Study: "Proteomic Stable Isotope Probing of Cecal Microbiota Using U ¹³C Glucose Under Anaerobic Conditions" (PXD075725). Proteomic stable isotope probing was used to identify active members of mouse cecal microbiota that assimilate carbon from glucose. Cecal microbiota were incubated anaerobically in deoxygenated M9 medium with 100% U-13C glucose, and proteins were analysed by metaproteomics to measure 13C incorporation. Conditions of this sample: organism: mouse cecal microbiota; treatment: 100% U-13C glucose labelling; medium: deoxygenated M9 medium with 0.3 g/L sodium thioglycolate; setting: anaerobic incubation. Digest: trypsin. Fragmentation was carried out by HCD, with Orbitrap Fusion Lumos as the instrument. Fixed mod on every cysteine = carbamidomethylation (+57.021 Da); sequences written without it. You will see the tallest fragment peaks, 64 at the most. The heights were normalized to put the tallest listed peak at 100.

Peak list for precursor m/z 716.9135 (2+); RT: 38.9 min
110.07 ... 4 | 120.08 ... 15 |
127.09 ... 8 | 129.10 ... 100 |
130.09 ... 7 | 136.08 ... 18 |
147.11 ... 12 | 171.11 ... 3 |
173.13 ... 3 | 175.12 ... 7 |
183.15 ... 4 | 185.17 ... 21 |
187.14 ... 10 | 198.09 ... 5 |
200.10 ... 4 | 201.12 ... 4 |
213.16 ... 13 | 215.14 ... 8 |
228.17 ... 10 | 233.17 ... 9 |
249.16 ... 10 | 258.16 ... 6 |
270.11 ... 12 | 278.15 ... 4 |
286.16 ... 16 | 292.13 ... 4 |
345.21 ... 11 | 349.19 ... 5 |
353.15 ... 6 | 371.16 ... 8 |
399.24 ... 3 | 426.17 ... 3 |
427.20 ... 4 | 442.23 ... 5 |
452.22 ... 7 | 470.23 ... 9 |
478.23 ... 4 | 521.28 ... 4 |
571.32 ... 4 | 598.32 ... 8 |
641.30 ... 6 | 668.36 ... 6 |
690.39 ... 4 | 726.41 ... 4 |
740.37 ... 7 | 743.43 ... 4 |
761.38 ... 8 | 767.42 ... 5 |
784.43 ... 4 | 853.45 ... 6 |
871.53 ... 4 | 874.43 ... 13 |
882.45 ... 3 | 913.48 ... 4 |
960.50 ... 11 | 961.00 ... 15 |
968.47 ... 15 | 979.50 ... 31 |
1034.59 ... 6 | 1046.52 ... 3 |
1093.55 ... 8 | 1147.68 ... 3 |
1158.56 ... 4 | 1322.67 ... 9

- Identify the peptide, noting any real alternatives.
  VWIYKGEVLPTK
Assignment confidence: 0.99

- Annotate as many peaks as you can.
  147.11 -> y1+; 345.21 -> y3+; 743.43 -> y7+; 871.53 -> y8+; 1034.59 -> y9+; 1147.68 -> y10+; 286.16 -> b2+; 399.24 -> b3+; 129.10 -> y1-H2O+; 130.09 -> y1-NH3+; 258.16 -> a2+; 136.08 -> Y immonium
Probable second peptide in the scan: YINMEVNPGIER/2 at m/z 717.86, with 175.12 -> y1+; 571.32 -> y5+; 784.43 -> y7+; 913.48 -> y8+; 1158.56 -> y10+